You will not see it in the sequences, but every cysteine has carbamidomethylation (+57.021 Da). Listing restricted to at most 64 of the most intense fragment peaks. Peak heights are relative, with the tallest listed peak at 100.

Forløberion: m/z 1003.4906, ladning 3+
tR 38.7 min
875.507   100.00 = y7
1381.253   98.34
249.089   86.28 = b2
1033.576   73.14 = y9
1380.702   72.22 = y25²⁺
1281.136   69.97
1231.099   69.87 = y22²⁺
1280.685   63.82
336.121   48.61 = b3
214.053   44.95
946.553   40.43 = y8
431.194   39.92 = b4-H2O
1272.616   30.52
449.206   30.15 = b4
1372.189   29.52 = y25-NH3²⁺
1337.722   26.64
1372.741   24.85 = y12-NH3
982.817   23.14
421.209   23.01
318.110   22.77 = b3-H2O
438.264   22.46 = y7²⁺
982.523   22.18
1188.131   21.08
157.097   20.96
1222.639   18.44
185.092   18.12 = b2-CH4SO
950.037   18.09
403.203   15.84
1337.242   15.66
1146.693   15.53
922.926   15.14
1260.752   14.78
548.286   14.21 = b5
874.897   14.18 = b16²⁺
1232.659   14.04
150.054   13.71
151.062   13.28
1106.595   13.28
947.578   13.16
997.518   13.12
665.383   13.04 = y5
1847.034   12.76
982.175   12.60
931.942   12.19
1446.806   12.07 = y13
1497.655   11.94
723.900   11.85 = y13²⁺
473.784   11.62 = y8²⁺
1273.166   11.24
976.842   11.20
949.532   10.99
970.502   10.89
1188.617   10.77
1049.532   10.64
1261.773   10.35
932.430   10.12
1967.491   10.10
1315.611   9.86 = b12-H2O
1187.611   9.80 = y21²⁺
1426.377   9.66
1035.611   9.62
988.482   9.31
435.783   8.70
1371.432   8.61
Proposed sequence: TM[Oxidation]SIVSYNHLGNNDGENLSAPLQFRSK
Certainty: very likely, 90%
Mods: oxidation on M2; Mass error: +1.4 ppm; Intensity explained: 48%; Protein: Inositol-3-phosphate synthase 1 (ISYNA1, Q9NPH2); Position in protein: 326-352; Organism: Homo sapiens; Measured neutral mass: 3007.450 Da; Order not fixed by the main ion series: T1-M2, Y7-D14, G15-E16, N17-L18, P21-L22, Q23-K27

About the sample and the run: The sample was prepared from Homo sapiens. Protein cleavage by trypsin. Precursor fragmentation: HCD.